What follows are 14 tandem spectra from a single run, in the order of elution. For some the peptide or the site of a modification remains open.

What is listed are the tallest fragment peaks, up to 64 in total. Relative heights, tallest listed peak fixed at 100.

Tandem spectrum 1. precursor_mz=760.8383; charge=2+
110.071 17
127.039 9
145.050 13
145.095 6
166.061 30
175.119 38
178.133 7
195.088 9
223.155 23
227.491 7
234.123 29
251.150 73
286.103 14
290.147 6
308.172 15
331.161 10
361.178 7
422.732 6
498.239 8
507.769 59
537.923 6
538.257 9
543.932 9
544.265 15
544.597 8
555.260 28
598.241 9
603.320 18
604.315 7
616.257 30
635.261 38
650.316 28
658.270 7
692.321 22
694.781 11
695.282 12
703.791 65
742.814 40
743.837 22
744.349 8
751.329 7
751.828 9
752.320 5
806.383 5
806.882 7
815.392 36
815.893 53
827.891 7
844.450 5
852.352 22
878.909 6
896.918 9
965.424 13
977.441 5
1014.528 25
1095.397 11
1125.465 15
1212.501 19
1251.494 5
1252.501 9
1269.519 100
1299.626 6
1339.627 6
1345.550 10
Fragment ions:
| m/z | ion |
|---|---|
| 110.071 | immonium H |
| 175.119 | y1 |
| 195.088 | HG internal |
| 223.155 | a2 |
| 251.150 | b2 |
| 290.147 | y2 |
| 308.172 | b3 |
| 361.178 | y3 |
| 498.239 | y4 |
| 555.260 | y5 |
| 598.241 | y10-NH3²⁺ |
| 635.261 | y11²⁺ |
| 650.316 | b6-H2O |
| 692.321 | y6 |
| 694.781 | y12-H2O²⁺ |
| 695.282 | y12-NH3²⁺ |
| 703.791 | y12²⁺ |
| 751.329 | p-H2O²⁺ |
| 751.828 | p-NH3²⁺ |
| 852.352 | y7 |
| 1125.465 | y9 |
| 1212.501 | y10 |
| 1251.494 | y11-H2O |
| 1252.501 | y11-NH3 |
| 1269.519 | y11 |
| 1345.550 | b12 |
Peptide call: LHGSC(cam)LC(cam)HGHADR selected as M+1
Confidence: high
Measured neutral mass: 1519.662 Da (M+1 peak)
Order not shown by the fragments: C5-L6

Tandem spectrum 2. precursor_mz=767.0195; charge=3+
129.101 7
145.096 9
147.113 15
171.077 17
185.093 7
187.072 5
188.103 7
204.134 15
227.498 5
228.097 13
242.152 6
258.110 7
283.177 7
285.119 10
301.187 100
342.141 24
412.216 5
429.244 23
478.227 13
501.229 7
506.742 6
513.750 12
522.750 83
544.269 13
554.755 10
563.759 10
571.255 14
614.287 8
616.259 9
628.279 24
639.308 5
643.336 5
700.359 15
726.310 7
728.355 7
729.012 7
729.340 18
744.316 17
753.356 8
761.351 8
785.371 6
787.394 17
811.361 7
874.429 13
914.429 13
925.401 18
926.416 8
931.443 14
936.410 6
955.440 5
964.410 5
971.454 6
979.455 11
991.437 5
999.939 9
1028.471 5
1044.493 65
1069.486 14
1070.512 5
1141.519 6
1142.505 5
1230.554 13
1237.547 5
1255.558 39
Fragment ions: no ion series assigned
Peptide call: unidentified
Measured neutral mass: 2298.037 Da

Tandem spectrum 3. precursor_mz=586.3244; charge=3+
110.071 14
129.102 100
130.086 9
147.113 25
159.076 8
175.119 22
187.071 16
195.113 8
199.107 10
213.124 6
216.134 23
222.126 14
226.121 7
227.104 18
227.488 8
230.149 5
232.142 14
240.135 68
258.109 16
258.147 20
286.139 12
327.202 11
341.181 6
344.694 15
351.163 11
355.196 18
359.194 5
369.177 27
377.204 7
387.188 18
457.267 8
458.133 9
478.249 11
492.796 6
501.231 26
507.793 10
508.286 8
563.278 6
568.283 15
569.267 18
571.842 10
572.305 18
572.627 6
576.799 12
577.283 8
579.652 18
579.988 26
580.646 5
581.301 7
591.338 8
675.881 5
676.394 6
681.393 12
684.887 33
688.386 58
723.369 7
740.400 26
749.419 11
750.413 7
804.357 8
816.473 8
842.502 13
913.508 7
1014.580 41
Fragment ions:
| m/z | ion |
|---|---|
| 129.102 | y1-H2O |
| 130.086 | y1-NH3 |
| 147.113 | y1 |
| 199.107 | PT internal |
| 227.104 | EP internal |
| 230.149 | a2 |
| 240.135 | b2-H2O |
| 258.147 | b2 |
| 327.202 | KPT internal |
| 344.694 | y6²⁺ |
| 355.196 | KEP internal |
| 359.194 | a3 |
| 369.177 | b3-H2O |
| 377.204 | y3 |
| 387.188 | b3 |
| 478.249 | y4 |
| 507.793 | y9²⁺ |
| 571.842 | y10²⁺ |
| 579.652 | p-H2O³⁺ |
| 579.988 | p-NH3³⁺ |
| 591.338 | y5 |
| 675.881 | y12-H2O²⁺ |
| 681.393 | PEKPTK internal |
| 684.887 | y12²⁺ |
| 688.386 | y6 |
| 723.369 | b6-H2O |
| 740.400 | b13²⁺ |
| 749.419 | y13²⁺ |
| 816.473 | y7 |
| 1014.580 | y9 |
Peptide call: EKEPEKPTKPLTTEK selected as M+2
Confidence: high
Measured neutral mass: 1755.951 Da (M+2 peak)
Order not shown by the fragments: E1-K2, P4-E5, P7-T8

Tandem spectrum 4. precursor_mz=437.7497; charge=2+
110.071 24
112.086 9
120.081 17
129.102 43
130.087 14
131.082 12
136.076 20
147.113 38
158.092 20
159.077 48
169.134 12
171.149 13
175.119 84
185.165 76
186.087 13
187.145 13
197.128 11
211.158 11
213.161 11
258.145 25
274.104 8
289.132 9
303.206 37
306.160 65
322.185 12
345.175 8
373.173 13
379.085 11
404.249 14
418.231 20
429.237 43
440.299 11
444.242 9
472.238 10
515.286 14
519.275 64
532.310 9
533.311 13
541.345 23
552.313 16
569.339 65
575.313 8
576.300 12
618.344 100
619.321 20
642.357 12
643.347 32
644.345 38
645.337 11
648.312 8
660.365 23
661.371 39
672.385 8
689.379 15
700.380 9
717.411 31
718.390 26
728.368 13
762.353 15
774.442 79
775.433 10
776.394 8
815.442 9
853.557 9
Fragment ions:
| m/z | ion |
|---|---|
| 112.086 | immonium R-NH3 |
| 158.092 | y1-NH3 |
| 175.119 | y1 |
| 289.132 | y2-NH3 |
| 306.160 | y2 |
| 429.237 | p-NH3²⁺ |
| 440.299 | b4 |
| 541.345 | a5 |
| 552.313 | b5-NH3 |
| 569.339 | b5 |
| 619.321 | y5 |
| 672.385 | a6 |
| 700.380 | b6 |
| 718.390 | y6 |
Peptide call: RVLAEMR
Confidence: fairly high
Measured neutral mass: 873.485 Da
Order not shown by the fragments: L3-A4

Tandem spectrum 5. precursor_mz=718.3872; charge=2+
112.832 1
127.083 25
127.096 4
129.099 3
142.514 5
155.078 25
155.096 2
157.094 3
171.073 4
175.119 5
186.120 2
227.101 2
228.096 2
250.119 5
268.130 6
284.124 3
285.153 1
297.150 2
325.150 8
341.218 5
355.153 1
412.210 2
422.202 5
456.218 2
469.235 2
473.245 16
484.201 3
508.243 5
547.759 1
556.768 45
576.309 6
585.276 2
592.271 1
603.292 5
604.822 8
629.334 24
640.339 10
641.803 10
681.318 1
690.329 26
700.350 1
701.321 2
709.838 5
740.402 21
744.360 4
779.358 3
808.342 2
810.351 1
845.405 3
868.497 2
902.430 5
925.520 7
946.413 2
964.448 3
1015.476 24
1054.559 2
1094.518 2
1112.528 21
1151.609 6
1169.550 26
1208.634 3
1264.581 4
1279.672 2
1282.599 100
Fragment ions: no ion series assigned
Peptide call: unknown
Measured neutral mass: 1434.760 Da

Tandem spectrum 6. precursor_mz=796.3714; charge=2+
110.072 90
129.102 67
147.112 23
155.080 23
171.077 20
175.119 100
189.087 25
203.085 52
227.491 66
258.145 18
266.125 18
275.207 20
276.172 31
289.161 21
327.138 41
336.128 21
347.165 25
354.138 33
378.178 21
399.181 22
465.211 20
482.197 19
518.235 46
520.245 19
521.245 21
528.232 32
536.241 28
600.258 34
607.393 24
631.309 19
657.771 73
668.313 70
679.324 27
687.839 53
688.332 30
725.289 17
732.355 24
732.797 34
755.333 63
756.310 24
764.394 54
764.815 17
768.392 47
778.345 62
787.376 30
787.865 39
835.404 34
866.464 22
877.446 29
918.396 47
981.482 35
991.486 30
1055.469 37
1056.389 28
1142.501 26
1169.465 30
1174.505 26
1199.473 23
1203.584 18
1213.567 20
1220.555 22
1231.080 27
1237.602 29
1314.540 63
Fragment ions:
| m/z | ion |
|---|---|
| 110.072 | immonium H |
| 129.102 | y1-H2O |
| 147.112 | y1 |
| 189.087 | a2 |
| 275.207 | y2 |
| 336.128 | b3-H2O |
| 354.138 | b3 |
| 482.197 | b4 |
| 679.324 | y11-NH3²⁺ |
| 687.839 | y11²⁺ |
| 725.289 | b6 |
| 866.464 | y7 |
| 981.482 | y8 |
| 1056.389 | b9 |
| 1169.465 | b10 |
| 1237.602 | y10 |
Peptide call: SEHQQDSEDLFKK selected as M+1
Confidence: high
Measured neutral mass: 1590.728 Da (M+1 peak)
Order not shown by the fragments: S1-E2, S7-D9

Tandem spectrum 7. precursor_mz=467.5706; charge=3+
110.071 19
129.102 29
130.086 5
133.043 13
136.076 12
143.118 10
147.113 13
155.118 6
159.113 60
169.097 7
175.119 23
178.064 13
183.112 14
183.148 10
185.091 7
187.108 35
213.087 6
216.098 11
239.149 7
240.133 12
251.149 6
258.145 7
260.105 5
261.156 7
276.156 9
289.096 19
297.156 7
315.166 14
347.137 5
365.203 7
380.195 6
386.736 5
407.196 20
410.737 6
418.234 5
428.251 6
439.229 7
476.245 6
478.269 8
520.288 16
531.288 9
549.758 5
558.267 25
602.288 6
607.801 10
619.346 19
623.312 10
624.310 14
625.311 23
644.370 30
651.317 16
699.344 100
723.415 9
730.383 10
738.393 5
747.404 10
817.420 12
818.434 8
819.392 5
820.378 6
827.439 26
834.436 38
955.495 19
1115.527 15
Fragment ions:
| m/z | ion |
|---|---|
| 133.043 | immonium C(cam) |
| 136.076 | immonium Y |
| 159.113 | a2 |
| 169.097 | b2-H2O |
| 175.119 | y1 |
| 187.108 | b2 |
| 347.137 | SVC(cam) internal |
| 439.229 | y3 |
| 549.758 | y8-NH3²⁺ |
| 558.267 | y8²⁺ |
| 602.288 | y4 |
| 607.801 | y9²⁺ |
| 651.317 | y10²⁺ |
| 699.344 | y5 |
| 827.439 | y6 |
| 955.495 | y7 |
| 1115.527 | y8 |
Peptide call: VSVC(cam)QKPYTYR
Confidence: high
Measured neutral mass: 1399.690 Da
Order not shown by the fragments: T9-Y10

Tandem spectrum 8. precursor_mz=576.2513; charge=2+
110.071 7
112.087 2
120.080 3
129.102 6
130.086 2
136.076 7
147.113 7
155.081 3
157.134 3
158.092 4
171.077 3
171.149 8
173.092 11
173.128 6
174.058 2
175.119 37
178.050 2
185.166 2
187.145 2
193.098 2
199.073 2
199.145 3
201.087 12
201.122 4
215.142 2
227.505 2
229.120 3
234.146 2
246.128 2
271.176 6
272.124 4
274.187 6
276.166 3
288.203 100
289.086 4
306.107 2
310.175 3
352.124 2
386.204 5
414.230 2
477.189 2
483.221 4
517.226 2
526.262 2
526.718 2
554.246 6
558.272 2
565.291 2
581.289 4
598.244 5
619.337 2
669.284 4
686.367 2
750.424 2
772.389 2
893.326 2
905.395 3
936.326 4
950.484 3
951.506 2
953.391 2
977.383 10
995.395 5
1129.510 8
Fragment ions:
| m/z | ion |
|---|---|
| 112.087 | immonium R-NH3 |
| 120.080 | immonium F |
| 136.076 | immonium Y |
| 158.092 | y1-NH3 |
| 171.149 | a2 |
| 175.119 | y1 |
| 199.145 | b2 |
| 477.189 | y7²⁺ |
| 483.221 | b4 |
| 526.718 | y8²⁺ |
| 554.246 | y4 |
| 598.244 | b5 |
| 669.284 | y5 |
| 936.326 | y7-NH3 |
| 977.383 | b8 |
Peptide call: VVFDDTYDR and a sodium ion in place of a proton (+21.982 Da), position not fixed by the fragments
Confidence: fairly high
Measured neutral mass: 1150.488 Da

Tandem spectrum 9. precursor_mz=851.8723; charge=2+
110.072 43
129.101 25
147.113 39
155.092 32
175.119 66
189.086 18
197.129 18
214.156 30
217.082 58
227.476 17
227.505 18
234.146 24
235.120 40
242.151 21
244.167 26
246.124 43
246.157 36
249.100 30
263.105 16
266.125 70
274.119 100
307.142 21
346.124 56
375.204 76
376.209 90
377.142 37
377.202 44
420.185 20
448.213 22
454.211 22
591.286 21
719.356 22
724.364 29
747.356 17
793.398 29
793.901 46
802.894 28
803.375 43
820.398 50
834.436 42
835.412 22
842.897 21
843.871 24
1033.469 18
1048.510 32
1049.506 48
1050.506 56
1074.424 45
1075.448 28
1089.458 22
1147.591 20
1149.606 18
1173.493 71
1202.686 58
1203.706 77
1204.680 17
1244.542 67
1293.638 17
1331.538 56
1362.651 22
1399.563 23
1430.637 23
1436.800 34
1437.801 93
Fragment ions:
| m/z | ion |
|---|---|
| 175.119 | y1 |
| 189.086 | a2 |
| 217.082 | b2 |
| 246.157 | y2 |
| 346.124 | b3 |
| 448.213 | y4 |
| 747.356 | y7 |
| 1074.424 | y10 |
| 1173.493 | y11 |
| 1244.542 | y12 |
Peptide call: SEELAVN(-nh3)DDLADSDAR
Confidence: medium
Measured neutral mass: 1701.730 Da

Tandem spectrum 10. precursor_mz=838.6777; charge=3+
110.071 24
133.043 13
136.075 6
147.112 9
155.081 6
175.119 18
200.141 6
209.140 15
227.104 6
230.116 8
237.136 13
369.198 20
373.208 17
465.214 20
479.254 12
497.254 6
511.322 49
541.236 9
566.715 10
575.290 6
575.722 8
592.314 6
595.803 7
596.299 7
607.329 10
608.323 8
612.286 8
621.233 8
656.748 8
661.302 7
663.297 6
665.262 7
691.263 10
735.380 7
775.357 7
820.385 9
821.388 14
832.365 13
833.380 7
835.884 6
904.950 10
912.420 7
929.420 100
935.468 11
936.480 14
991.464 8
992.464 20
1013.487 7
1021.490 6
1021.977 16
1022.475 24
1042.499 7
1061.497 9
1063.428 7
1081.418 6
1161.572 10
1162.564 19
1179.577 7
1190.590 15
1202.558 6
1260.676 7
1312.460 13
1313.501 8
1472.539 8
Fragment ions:
| m/z | ion |
|---|---|
| 110.071 | immonium H |
| 133.043 | immonium C(cam) |
| 136.075 | immonium Y |
| 175.119 | y1 |
| 369.198 | y3 |
| 465.214 | y9²⁺ |
| 612.286 | y6 |
| 621.233 | b11²⁺ |
| 656.748 | b12²⁺ |
| 775.357 | y7 |
| 832.365 | y8 |
| 929.420 | y9 |
| 1042.499 | y10 |
| 1081.418 | b10 |
| 1202.558 | y11 |
| 1312.460 | b12 |
| 1472.539 | b13 |
Peptide call: C(pyrocam)IHHGDGSFSC(cam)AC(cam)LPGYAGDGHR
Confidence: very low
Measured neutral mass: 2513.011 Da

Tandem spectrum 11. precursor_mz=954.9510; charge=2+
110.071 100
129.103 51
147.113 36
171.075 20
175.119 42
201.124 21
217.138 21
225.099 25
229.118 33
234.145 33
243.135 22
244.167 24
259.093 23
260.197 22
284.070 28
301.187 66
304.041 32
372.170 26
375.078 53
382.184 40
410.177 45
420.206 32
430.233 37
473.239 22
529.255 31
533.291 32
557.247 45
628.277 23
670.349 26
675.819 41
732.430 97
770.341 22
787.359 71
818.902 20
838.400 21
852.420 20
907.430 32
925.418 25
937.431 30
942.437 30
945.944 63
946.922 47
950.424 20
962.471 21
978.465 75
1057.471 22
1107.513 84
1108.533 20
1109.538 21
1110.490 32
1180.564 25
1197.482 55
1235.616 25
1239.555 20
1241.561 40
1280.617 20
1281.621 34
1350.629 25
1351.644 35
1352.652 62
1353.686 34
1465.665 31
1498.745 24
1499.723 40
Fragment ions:
| m/z | ion |
|---|---|
| 110.071 | immonium H |
| 129.103 | y1-H2O |
| 147.113 | y1 |
| 234.145 | y2 |
| 372.170 | SHF internal |
| 382.184 | a4 |
| 410.177 | b4 |
| 420.206 | y4 |
| 529.255 | a5 |
| 533.291 | y5 |
| 557.247 | b5 |
| 628.277 | b6 |
| 670.349 | y6 |
| 818.902 | y14²⁺ |
| 945.944 | p-H2O²⁺ |
| 962.471 | y8 |
| 1109.538 | y9 |
| 1110.490 | b10 |
| 1180.564 | y10 |
| 1239.555 | b11 |
| 1281.621 | y11 |
| 1352.652 | y12 |
| 1499.723 | y13 |
Peptide call: ANSHFATAFYQ(deam)HLADSK
Confidence: high
Measured neutral mass: 1907.887 Da
Order not shown by the fragments: A1-S3, A14-D15

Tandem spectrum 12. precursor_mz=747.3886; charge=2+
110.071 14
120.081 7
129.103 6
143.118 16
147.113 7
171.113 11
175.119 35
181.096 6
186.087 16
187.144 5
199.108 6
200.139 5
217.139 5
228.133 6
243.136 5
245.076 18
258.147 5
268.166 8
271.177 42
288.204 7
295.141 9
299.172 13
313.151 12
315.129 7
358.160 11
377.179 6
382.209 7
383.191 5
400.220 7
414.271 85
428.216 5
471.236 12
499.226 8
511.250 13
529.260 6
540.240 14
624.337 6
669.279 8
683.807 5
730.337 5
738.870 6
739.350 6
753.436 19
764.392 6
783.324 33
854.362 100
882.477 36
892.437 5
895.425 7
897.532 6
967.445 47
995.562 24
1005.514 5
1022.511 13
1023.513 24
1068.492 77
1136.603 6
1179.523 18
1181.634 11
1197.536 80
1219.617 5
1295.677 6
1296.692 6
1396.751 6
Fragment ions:
| m/z | ion |
|---|---|
| 110.071 | immonium H |
| 171.113 | a2 |
| 175.119 | y1 |
| 181.096 | b2-H2O |
| 199.108 | b2 |
| 271.177 | y2-NH3 |
| 288.204 | y2 |
| 295.141 | b3-H2O |
| 313.151 | b3 |
| 471.236 | a4 |
| 499.226 | b4 |
| 753.436 | y7 |
| 882.477 | y8 |
| 995.562 | y9 |
| 1181.634 | y10 |
| 1295.677 | y11 |
Peptide call: PTNWIEGTHAVLR
Confidence: fairly high
Measured neutral mass: 1492.763 Da
Order not shown by the fragments: P1-T2, G7-V11

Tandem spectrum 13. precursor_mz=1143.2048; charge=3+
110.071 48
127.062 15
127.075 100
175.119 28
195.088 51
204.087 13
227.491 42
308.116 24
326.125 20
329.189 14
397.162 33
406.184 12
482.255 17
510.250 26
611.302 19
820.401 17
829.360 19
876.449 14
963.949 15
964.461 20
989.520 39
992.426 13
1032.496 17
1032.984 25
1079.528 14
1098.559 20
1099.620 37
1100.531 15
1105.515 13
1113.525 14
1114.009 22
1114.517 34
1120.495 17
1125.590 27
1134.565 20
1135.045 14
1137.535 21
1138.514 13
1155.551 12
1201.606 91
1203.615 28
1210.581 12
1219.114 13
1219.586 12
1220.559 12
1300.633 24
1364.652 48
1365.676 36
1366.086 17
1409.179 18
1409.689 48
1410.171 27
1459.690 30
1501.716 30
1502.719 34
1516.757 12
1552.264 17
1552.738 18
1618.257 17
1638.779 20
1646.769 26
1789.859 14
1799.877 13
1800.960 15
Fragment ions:
| m/z | ion |
|---|---|
| 110.071 | immonium H |
| 175.119 | y1 |
| 195.088 | b2 |
| 308.116 | b3-H2O |
| 326.125 | b3 |
| 397.162 | b4 |
| 406.184 | y3 |
| 482.255 | a5 |
| 510.250 | b5 |
| 611.302 | b6 |
| 829.360 | b8 |
| 876.449 | y15²⁺ |
| 963.949 | b17²⁺ |
| 989.520 | y9 |
| 992.426 | b9 |
| 1032.496 | b18²⁺ |
| 1105.515 | b19-NH3²⁺ |
| 1114.009 | b19²⁺ |
| 1114.517 | b19²⁺ isotope |
| 1120.495 | b10 |
| 1137.535 | p-NH3³⁺ |
| 1201.606 | y11 |
| 1364.652 | y12 |
| 1409.179 | y24²⁺ |
| 1409.689 | y24²⁺ isotope |
| 1459.690 | y25²⁺ |
| 1501.716 | y13 |
| 1502.719 | b27-H2O²⁺ |
| 1618.257 | b29-H2O²⁺ |
| 1638.779 | y14 |
| 1789.859 | b16 |
Peptide call: HGMALTSMYQNSNIQIHHYPN(deam)GIVTVNC(cam)AR
Confidence: fairly high
Other candidates: HGMALTSMYQNSNIQIHHYPNGIVTVN(deam)C(cam)AR (very low)
Measured neutral mass: 3426.593 Da
Order not shown by the fragments: H1-G2, S7-M8, N11-Q15, P20-N21, G22-N27, C28-A29

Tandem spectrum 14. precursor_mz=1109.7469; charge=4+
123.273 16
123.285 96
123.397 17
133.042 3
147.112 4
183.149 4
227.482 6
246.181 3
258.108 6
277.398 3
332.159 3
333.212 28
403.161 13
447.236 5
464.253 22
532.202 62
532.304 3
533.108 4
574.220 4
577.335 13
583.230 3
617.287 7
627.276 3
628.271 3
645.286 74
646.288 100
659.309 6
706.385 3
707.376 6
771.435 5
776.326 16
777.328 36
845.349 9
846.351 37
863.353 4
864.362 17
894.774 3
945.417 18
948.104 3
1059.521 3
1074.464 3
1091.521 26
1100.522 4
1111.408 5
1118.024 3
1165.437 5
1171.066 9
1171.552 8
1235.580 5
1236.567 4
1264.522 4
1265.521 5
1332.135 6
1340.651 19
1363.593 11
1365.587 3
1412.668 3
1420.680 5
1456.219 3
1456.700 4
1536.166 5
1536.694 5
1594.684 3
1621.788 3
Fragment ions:
| m/z | ion |
|---|---|
| 133.042 | immonium C(cam) |
| 147.112 | y1 |
| 447.236 | y3 |
| 574.220 | b9-H2O²⁺ |
| 583.230 | b9²⁺ |
| 659.309 | y5 |
| 1165.437 | b9 |
| 1171.066 | y20²⁺ |
| 1235.580 | y21²⁺ |
| 1264.522 | b10 |
| 1265.521 | b10 isotope |
| 1332.135 | y23-NH3²⁺ |
| 1340.651 | y23²⁺ |
| 1363.593 | b11 |
| 1420.680 | y24²⁺ |
| 1594.684 | b13 |
| 1621.788 | y13 |
Peptide call: AYHPQC(cam)FTC(cam)VVC(cam)AC(cam)PLEGTSFIVDQANRPHC(cam)VPDYHK selected as M+2
Confidence: fairly high
Measured neutral mass: 4434.958 Da (M+2 peak)
Order not shown by the fragments: A1-C9, C12-A13, P15-L16, G18-D24, Q25-V32, P33-D34, Y35-H36

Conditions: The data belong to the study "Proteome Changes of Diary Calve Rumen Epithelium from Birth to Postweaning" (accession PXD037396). Species: Bos taurus. The sample: strain: Holstein; material: rumen epithelium. Peptides were generated by digestion with trypsin. For these measurements the instrument was Q Exactive HF and fragmentation was done by HCD.